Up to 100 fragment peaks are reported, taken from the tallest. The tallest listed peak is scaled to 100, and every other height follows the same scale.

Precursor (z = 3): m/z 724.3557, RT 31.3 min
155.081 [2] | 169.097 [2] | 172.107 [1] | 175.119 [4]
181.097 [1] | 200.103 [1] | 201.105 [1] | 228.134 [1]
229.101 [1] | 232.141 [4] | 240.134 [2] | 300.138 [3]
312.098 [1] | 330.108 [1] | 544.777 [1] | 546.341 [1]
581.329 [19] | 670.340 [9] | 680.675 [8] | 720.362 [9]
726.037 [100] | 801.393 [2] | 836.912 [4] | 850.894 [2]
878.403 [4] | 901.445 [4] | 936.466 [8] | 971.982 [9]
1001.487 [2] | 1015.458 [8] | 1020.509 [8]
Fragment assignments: 801.393 = y13^2 | 836.912 = y14^2 +A | 936.466 = y16^2 +AQ | 971.982 = y17^2 +A | 1020.509 = y18^2 +P | 680.675 = y18^3 | 229.101 = b2 +MP | 300.138 = b3 +A | 201.105 = a2
Shortlist:
#1 MPAAQAEQLAANRREEEEK (0.90)
Modifications: none
Mass error: +0.7 ppm
Share of listed intensity explained: 20%
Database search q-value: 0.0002
Taxon: Mus musculus

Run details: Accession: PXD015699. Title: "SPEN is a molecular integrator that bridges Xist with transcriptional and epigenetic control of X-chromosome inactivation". The sample was sourced from Mus musculus. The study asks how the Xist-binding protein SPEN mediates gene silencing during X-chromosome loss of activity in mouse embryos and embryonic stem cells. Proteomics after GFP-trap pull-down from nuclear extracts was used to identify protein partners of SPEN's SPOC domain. Sample details: material: nuclear extract; extract: GFP-trap immunoprecipitate. Proteolysis: trypsin. The spectra come from Q Exactive HF-X, and fragmentation was by HCD.